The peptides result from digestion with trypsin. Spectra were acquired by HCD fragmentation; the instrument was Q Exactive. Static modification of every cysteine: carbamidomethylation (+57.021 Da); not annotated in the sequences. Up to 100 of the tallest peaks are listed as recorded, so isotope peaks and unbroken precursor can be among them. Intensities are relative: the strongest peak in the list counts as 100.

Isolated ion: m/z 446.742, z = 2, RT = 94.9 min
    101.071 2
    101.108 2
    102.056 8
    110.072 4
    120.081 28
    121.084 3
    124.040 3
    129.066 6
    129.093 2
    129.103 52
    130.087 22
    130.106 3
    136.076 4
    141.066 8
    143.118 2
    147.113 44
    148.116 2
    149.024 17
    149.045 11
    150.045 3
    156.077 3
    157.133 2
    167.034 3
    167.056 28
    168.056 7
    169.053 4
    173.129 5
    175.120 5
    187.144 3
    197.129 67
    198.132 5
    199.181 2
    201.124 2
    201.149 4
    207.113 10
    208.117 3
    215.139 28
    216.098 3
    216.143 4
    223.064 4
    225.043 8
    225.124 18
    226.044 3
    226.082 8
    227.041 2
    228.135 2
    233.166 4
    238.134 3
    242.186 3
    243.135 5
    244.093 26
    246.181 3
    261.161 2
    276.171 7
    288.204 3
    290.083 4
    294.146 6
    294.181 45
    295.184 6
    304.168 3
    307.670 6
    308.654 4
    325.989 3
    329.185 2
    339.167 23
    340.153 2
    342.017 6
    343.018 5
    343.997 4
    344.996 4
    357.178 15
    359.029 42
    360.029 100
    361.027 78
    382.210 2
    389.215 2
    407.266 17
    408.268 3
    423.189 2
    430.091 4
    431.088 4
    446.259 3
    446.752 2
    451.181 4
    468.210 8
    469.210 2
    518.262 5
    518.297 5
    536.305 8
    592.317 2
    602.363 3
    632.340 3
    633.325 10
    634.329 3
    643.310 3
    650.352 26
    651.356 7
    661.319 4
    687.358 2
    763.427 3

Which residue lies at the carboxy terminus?
K, lysine.

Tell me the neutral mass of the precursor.
Computed: 891.469 Da. Method: (m/z − 1.00728) × 2.

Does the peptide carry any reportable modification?
No, none to report.

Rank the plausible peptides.
#1 ELNELFK | very high, 99%

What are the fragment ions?
m/z 101.108: imm(K)
m/z 102.056: a(1)
m/z 120.081: imm(F)
m/z 121.084: imm(F) 13C
m/z 129.103: y(1)-H2O
m/z 130.087: y(1)-NH3
m/z 130.106: y(1)-H2O 13C
m/z 147.113: y(1)
m/z 148.116: y(1) 13C
m/z 215.139: a(2)
m/z 216.143: a(2) 13C
m/z 225.124: b(2)-H2O
m/z 243.135: b(2)
m/z 276.171: y(2)-H2O
m/z 294.181: y(2)
m/z 295.184: y(2) 13C
m/z 329.185: a(3)
m/z 339.167: b(3)-H2O
m/z 340.153: b(3)-NH3
m/z 357.178: b(3)
m/z 407.266: y(3)
m/z 408.268: y(3) 13C
m/z 468.210: b(4)-H2O
m/z 469.210: b(4)-H2O 13C
m/z 518.297: y(4)-H2O
m/z 536.305: y(4)
m/z 632.340: y(5)-H2O
m/z 633.325: y(5)-NH3
m/z 634.329: y(5)-NH3 13C
m/z 650.352: y(5)
m/z 651.356: y(5) 13C

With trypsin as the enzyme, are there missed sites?
Missed cleavages: none.

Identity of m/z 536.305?
The ion at m/z 536.305 is y(4), corresponding to the last 4 residues (ELFK), charge 1+.

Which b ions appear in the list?
b2 and b3.

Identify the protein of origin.
C3H1-type domain-containing protein (AXG93_2446s1180, A0A176W9I8), residues 114 to 120 (other genes whose proteins hold it: 1).